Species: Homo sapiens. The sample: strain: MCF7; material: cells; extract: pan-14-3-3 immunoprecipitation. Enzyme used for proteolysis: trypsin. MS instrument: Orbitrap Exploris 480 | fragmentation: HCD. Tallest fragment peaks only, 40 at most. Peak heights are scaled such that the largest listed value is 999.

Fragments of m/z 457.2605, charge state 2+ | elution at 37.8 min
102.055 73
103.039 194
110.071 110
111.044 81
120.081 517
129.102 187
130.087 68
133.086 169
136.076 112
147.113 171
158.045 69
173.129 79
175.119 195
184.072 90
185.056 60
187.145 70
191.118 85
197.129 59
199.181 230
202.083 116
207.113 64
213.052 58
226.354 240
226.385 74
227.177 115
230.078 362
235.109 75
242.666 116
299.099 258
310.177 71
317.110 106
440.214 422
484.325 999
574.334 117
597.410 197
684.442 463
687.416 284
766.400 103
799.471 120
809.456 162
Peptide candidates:
  NDSLPVLR (99%)
Mods: none | Elemental formula: C39H68N12O13 | Calculated monoisotopic mass: 912.5029 Da | Precursor error: +3.9 ppm | Matched intensity: 43% | Backbone bonds with an ion: 5 of 7 | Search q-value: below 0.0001 | Measured neutral mass: 912.506 Da | Stretches of unproven order: P5-L7
Marked peaks:
484.33: y4
684.44: y6
230.08: b2
299.10: b3-H2O
597.41: y5
175.12: y1
799.47: y7
202.08: a2
242.67: y4²⁺
317.11: b3
197.13: internal PV
213.05: b2-NH3